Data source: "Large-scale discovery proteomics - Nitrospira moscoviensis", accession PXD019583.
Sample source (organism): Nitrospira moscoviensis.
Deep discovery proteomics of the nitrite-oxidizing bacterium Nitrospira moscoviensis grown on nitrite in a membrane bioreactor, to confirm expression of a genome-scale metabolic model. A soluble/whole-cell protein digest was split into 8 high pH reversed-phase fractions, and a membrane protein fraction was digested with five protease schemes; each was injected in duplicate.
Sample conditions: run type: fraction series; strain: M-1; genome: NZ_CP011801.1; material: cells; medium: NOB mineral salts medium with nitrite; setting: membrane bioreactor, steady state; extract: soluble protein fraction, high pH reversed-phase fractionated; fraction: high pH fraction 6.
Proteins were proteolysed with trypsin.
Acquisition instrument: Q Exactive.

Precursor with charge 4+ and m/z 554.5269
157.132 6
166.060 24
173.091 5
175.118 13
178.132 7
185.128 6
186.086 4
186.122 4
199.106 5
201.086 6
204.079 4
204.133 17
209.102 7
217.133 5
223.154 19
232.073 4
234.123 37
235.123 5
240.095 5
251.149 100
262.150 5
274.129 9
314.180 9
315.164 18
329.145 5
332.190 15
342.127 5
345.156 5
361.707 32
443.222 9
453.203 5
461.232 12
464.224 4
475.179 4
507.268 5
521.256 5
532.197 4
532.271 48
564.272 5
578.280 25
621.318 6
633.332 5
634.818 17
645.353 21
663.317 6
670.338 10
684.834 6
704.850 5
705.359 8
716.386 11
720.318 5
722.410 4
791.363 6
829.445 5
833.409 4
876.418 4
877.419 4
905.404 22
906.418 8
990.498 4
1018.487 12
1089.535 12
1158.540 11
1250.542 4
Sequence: LHPEDAVAHANLAC(+57.02)ALAEQGK [almost certain]
Molecular formula: C94H151N29O31S | Precursor mass error: -3.0 ppm | Source protein: Uncharacterized protein (NITMOv2_4861, A0A0K2GK44) | Organism: Nitrospira moscoviensis | Precursor neutral mass: 2214.078 Da | Residues the ladder does not order: L1-H2, P3-A8, H9-A10, G20-K21
Fragment assignments:
204.133 → y2
332.190 → y3
461.232 → y4
532.271 → y5
645.353 → y6
716.386 → y7
876.418 → y8
251.149 → b2
833.409 → b8
521.256 → b10²⁺
578.280 → b11²⁺
634.818 → b12²⁺
670.338 → b13²⁺
186.122 → y2-H2O
314.180 → y3-H2O
315.164 → y3-NH3
443.222 → y4-H2O
223.154 → a2
157.132 → LA-CO internal
173.091 → AE-CO internal
185.128 → LA internal
186.086 → AN internal
201.086 → AE internal
204.079 → AC(+57.02)-CO internal
209.102 → AH internal
232.073 → AC(+57.02) internal
329.145 → AEQ internal
342.127 → PED internal
345.156 → LAC(+57.02) internal
877.419 → y8+i